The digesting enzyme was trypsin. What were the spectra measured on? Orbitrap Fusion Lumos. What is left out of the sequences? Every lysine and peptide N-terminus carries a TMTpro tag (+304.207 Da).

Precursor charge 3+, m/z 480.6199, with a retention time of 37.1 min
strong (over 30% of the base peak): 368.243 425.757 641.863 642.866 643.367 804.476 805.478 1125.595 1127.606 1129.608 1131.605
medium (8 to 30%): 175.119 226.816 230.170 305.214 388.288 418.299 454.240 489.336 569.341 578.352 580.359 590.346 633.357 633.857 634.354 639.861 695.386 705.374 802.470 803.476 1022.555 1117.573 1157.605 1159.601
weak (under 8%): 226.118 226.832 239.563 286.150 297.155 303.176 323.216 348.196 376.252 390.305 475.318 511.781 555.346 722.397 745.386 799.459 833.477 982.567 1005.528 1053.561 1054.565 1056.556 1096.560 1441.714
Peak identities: {"175.119": "y1 +R", "303.176": "y2 +Q", "368.243": "y3++ +K", "425.757": "y4++ +D", "1022.555": "y6 +GD", "511.781": "y6++", "418.299": "b1 +L", "475.318": "b2 +G", "590.346": "b3 +D", "705.374": "b4 +D", "569.341": "b5++ +K", "286.150": "y2-NH3", "833.477": "y4-NH3", "1005.528": "y6-NH3", "390.305": "a1", "305.214": "whole tag"}
Best hit: LGDDKQR
Conf.: 99%
Molecular formula: C49[13C]14H108N14[15N]4O19
Error: -0.7 ppm
Bonds covered: 6 of 6
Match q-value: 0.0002
Order not shown by the fragments: none